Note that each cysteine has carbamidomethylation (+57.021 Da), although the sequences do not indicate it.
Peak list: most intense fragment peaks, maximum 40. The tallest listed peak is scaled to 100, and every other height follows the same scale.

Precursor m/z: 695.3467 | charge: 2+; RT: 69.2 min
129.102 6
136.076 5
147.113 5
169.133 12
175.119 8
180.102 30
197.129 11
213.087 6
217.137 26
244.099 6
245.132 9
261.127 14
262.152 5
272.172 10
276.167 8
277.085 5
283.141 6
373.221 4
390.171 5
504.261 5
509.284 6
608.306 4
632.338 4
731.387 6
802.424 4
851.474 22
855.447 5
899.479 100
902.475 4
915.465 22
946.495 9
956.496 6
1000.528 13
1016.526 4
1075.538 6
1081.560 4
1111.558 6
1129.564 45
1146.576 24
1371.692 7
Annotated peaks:
y1 +R	175.119
y2 +P	272.172
y3 +T	373.221
y4 +M	504.261
y6 +NL	731.387
y7 +A	802.424
y8 +P	899.479
y9 +T	1000.528
y10 +E	1129.564
b2 +LM[Oxidation]	261.127
b3 +E	390.171
y10-H2O	1111.558
b2-CH4SO	197.129
M[Oxidation]E internal	277.085
PAN internal	283.141
Suggested sequence: LM[Oxidation]ETPANLMTPR [0.99]
PTMs: oxidation on M2
Formula: C58H100N16O19S2
Calculated monoisotopic mass: 1388.6792 Da
Error: -0.3 ppm
Explained intensity: 50%
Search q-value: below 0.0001
Measured neutral mass: 1388.679 Da
Another precursor seems to contribute: MIAESNLLQDTR/2 at m/z 695.85, with b2 245.132, y2 276.167, y5 632.338, y8 946.495, y9 1075.538, y10 1146.576

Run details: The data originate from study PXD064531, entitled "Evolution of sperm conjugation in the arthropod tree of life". Sample conditions: organism: Cuerna striata; material: spermatostyles (pooled from several males); extract: SDS-PAGE gel slice, in-gel tryptic digest; fraction: gel slice 3. Digest: trypsin. Mass spectrometer used: Orbitrap Fusion Lumos.